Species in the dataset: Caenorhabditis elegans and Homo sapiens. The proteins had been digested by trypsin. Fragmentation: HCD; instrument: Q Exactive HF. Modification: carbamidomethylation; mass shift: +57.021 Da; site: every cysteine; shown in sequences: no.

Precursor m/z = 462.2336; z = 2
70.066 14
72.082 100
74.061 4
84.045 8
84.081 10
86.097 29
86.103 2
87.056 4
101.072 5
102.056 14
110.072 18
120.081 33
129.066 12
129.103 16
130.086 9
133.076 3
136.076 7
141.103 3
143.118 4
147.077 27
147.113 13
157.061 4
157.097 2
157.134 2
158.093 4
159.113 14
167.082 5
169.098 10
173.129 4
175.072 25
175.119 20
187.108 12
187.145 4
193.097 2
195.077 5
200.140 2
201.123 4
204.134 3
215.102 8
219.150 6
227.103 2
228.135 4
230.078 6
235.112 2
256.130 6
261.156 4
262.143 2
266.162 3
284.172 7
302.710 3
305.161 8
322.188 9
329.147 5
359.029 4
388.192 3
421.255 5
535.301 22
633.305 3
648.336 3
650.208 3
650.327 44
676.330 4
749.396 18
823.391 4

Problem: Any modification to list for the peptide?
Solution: No, none.

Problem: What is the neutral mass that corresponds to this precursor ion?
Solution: The calculation (m/z − 1.00728) × 2 returns 922.453 Da.

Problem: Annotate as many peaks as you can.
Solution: 72.082 immonium V, 87.056 immonium N, 120.081 immonium F, 147.077 a2+, 157.061 b2-H2O+, 158.093 y1-NH3+, 159.113 internal-SV-CO, 169.098 internal-SV-H2O, 175.072 b2+, 175.119 y1+, 187.108 internal-SV, 215.102 internal-VD, 230.078 internal-DN, 256.130 b3-H2O+, 305.161 y2-NH3+, 322.188 y2+, 329.147 internal-VDN, 421.255 y3+, 535.301 y4+, 633.305 y5-NH3+, 650.327 y5+, 749.396 y6+

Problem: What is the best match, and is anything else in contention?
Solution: SSVDNVFR
Conf.: confident
Lower-ranked matches: none found